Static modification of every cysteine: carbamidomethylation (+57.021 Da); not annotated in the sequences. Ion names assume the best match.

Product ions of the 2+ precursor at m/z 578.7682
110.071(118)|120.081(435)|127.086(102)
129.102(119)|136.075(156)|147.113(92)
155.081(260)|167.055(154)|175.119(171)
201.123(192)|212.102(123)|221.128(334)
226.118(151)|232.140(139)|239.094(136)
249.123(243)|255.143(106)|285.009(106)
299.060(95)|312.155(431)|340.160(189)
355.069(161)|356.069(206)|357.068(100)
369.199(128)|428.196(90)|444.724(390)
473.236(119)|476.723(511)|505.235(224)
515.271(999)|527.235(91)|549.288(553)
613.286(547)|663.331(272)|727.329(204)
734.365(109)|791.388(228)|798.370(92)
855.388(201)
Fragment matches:
175.119 y1 +R
232.140 y2 +G
369.199 y3 +H
613.286 y5 +PM[Oxidation]
727.329 y6 +N
798.370 y7 +A
855.388 y8 +G
428.196 y8++
476.723 y9++ +P
505.235 y10++ +G
549.288 y5-CH4SO
663.331 y6-CH4SO
734.365 y7-CH4SO
791.388 y8-CH4SO
444.724 y9-CH4SO++
473.236 y10-CH4SO++
212.102 int(GPG)
226.118 int(PGA)
340.160 int(PGAN)
110.071 imm. H
120.081 imm. F
Assignment: FGPGANPM[Oxidation]HGR, probability 0.95
Calculated mass: 1155.5244 Da
Precursor mass error: -2.2 ppm
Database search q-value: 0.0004
Precursor neutral mass: 1155.522 Da
Order not fixed by the main ion series: P7-M8

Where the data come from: Cleaved with trypsin. MS/MS on Q Exactive, fragmentation by HCD.